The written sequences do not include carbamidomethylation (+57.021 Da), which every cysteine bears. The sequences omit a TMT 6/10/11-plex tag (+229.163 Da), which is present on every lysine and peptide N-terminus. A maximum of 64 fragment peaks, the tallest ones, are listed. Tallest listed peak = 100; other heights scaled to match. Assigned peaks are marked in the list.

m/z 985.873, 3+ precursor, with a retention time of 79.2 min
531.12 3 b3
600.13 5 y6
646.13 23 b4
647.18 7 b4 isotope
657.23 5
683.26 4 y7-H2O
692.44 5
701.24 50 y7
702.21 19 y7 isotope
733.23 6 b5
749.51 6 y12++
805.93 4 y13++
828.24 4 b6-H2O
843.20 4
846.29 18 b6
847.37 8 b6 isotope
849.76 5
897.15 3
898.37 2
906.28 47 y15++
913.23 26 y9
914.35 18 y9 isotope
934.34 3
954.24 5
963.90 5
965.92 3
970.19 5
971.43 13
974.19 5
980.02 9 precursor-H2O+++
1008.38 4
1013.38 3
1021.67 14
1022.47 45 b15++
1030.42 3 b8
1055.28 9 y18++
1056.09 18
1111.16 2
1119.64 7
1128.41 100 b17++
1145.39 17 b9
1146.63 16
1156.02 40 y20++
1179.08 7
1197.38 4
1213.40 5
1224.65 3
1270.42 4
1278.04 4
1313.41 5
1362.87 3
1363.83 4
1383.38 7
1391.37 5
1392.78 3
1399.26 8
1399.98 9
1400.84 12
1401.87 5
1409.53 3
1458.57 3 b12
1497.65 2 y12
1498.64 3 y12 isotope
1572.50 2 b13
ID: TAEDSLPSDLSLNLKPDTPALSGR (firm, 99%)
Modifications: only the fixed ones; Molecular formula: C122[13C]8H217N31[15N]2O44; Theoretical neutral mass: 2954.5966 Da; Intensity explained: 69%; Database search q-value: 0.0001; From protein: Zinc finger FYVE domain-containing protein (Zfyve9, A2A8R0)

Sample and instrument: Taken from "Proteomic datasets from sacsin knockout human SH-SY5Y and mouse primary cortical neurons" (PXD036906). This one is from Mus musculus. The peptides come from proteins digested with trypsin. The peptide ions were fragmented by CID. Fragment tolerance: 0.5 m/z.